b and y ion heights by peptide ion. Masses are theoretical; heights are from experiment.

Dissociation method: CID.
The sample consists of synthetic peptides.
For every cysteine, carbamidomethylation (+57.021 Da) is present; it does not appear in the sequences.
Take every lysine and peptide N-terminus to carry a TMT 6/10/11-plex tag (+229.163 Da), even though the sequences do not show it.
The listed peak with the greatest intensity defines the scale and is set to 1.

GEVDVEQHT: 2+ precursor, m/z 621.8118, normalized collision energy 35
257.124|0.15 y2+
385.183|0.05 y3+
416.234|0.05 b2+
514.226|0.03 y4+
515.303|0.05 b3+
562.283|0.92 b8++
630.330|0.47 b4+
728.321|0.02 y6+
729.398|0.19 b5+
827.389|0.02 y7+
858.441|0.48 b6+
986.499|1.00 b7+

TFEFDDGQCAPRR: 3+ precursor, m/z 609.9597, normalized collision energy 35
175.119|0.02 y1+
250.159|0.01 y4++
330.174|0.03 y5++
331.220|0.03 y2+
394.203|0.02 y6++
422.714|1.00 y7++
428.273|0.03 y3+
478.286|0.04 b2+
480.227|0.61 y8++
499.310|0.02 y4+
537.741|0.04 y9++
659.341|0.03 y5+
675.796|0.02 y11++
749.331|0.02 y12++
754.397|0.06 b4+
827.380|0.20 b12++
844.421|0.03 y7+
869.424|0.32 b5+
984.451|0.30 b6+
1041.473|0.02 b7+
1169.531|0.02 b8+

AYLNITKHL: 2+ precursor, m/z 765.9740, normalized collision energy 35
269.161|0.03 y2+
301.207|0.10 b1+
464.271|0.17 b2+
577.355|0.15 b3+
615.874|0.02 y8++
626.419|0.09 y3+
631.897|0.60 b7++
691.398|0.22 b4+
700.427|1.00 b8++
727.466|0.23 y4+
804.482|0.14 b5+
840.550|0.09 y5+
905.529|0.08 b6+
954.593|0.21 y6+
1067.677|0.15 y7+
1230.741|0.13 y8+
1262.787|0.06 b7+

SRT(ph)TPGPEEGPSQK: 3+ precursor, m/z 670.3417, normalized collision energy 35
237.155|0.03 b2++
317.202|0.02 b1+
327.662|0.11 b3++
344.713|0.05 y4++
373.224|0.04 y5++
376.276|0.19 y1+
378.186|0.02 b4++
426.713|0.06 b5++
437.745|0.01 y6++
455.223|0.08 b6++
473.303|0.05 b2+
502.267|0.02 y7++
504.334|0.11 y2+
550.793|0.12 y8++
568.271|0.25 b8++
579.304|0.14 y9++
591.366|0.11 y3+
627.830|1.00 y10++
632.792|0.62 b9++
654.317|0.07 b3+
661.303|0.28 b10++
678.354|0.32 y11++
688.419|0.33 y4+
709.829|0.03 b11++
745.441|0.64 y5+
753.345|0.04 b12++
755.365|0.08 b4+
768.861|0.05 y12++
817.375|0.04 b13++
846.911|0.02 y13++
852.418|0.03 b5+
874.483|0.22 y6+
909.439|0.06 b6+
1003.526|0.03 y7+
1100.578|0.08 y8+
1135.535|0.02 b8+
1157.600|0.08 y9+
1254.653|0.06 y10+
1321.599|0.01 b10+
1355.700|0.05 y11+

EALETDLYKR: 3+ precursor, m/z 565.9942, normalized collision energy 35
175.119|0.02 y1+
348.224|0.01 y3++
359.213|0.03 b1+
404.766|1.00 y4++
430.250|0.03 b2+
462.279|0.01 y5++
512.803|0.23 y6++
543.334|0.05 b3+
633.866|0.02 y8++
669.385|0.07 y9++
672.377|0.12 b4+
761.432|0.12 b9++
773.424|0.01 b5+
888.451|0.36 b6+
1001.535|0.01 b7+

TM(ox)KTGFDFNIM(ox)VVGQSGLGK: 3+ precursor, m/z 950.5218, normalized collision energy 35
376.276|0.03 y1+
433.297|0.05 y2+
546.381|0.02 y3+
603.403|0.08 y4+
628.341|0.12 b7++
690.435|0.11 y5+
701.876|0.01 b8++
758.897|0.07 b9++
815.439|0.09 b10++
818.493|0.04 y6+
855.458|0.01 y14++
875.515|0.23 y7+
888.957|0.09 b11++
928.993|1.00 y15++
938.491|0.07 b12++
974.583|0.09 y8+
988.025|0.21 b13++
1016.536|0.06 b14++
1073.652|0.05 y9+
1080.565|0.09 b15++
1124.081|0.06 b16++
1152.592|0.06 b17++
1209.134|0.08 b18++
1220.687|0.04 y10+
1237.645|0.03 b19++
1255.676|0.01 b7+
1594.882|0.04 y13+
1629.871|0.01 b10+

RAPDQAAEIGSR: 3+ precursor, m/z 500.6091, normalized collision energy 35
175.119|0.02 y1+
193.639|0.03 b1++
229.158|0.02 b2++
319.172|0.03 y3+
335.198|1.00 b4++
386.271|0.01 b1+
399.227|0.06 b5++
432.257|0.19 y4+
434.746|0.06 b6++
470.264|0.07 b7++
473.733|0.02 y9++
534.785|0.30 b8++
561.299|0.05 y5+
591.327|0.05 b9++
619.838|0.09 b10++
632.336|0.09 y6+
663.354|0.07 b11++
669.388|0.02 b4+
703.373|0.06 y7+
831.432|0.32 y8+
1043.512|0.01 y10+